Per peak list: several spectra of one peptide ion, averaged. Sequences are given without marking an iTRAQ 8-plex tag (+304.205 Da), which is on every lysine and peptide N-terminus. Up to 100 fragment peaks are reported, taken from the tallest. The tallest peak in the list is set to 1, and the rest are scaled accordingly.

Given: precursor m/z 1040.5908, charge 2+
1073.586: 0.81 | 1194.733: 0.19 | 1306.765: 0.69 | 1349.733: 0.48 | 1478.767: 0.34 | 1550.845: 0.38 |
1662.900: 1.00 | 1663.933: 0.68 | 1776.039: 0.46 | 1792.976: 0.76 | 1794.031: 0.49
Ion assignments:
* 1073.586 = y10
* 1349.733 = y12 +YI
* 1478.767 = y13 +E
* 1662.900 = y15 +IA
* 1306.765 = b8
* 1792.976 = b14
Best match: IIAEYIWIGGSGIDLR
ID confidence: 90%
Runners-up: -
Chemical formula: C90[13C]7H154N23[15N]O26
Calculated mass: 2079.1671 Da
Explained intensity: 65%
Bonds covered: 6 of 15
Protein: Glutamine synthetase, chloroplastic/mitochondrial (GLN2, Q43127)
Organism: Arabidopsis thaliana
Order taken from the database: I2-A3, Y5-I6, W7-I8, G9-D14, L15-R16

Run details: Sample origin: Arabidopsis thaliana. Dissociation method: CID.